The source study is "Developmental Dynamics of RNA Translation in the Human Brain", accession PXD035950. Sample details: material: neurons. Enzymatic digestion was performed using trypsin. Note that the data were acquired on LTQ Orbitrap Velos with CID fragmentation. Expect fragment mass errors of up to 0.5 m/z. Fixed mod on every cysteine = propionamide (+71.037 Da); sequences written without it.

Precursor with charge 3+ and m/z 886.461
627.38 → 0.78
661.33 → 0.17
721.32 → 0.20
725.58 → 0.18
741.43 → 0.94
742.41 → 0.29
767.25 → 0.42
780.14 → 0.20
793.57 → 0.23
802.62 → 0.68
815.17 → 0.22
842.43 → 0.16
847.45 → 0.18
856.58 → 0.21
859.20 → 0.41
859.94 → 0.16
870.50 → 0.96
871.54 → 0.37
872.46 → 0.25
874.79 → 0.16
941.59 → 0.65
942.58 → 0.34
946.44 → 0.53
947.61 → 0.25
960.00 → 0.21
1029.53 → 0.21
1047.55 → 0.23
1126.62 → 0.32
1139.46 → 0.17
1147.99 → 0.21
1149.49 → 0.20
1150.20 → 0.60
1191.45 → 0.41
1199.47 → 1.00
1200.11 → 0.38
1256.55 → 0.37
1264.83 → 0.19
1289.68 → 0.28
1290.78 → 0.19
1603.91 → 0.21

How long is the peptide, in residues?
Peptide length = 25 residues.

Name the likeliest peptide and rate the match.
LYSPLSGEVTEINEALAENPGLVNK
Confidence in the match: 99%
Other contenders: none

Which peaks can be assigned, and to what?
627.38  y6
661.33  b6
741.43  y7
742.41  y7 isotope
767.25  b14 2+
793.57  b15-H2O 2+
802.62  b15 2+
847.45  b8
856.58  y16 2+
859.20  b16 2+
870.50  y8
871.54  y8 isotope
941.59  y9
942.58  y9 isotope
946.44  b9
947.61  b9 isotope
1029.53  b10-H2O
1047.55  b10
1147.99  y22 2+
1149.49  b22 2+
1191.45  y23 2+
1199.47  b23 2+
1256.55  b24 2+
1289.68  b12
1290.78  b12 isotope
1603.91  b15

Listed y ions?
y6, y7, y8, y9, y16, y22 and y23.

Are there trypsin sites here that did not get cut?
Zero missed sites.

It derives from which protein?
Glycine cleavage system H protein, mitochondrial (GCSH, P23434), residues 112 to 136.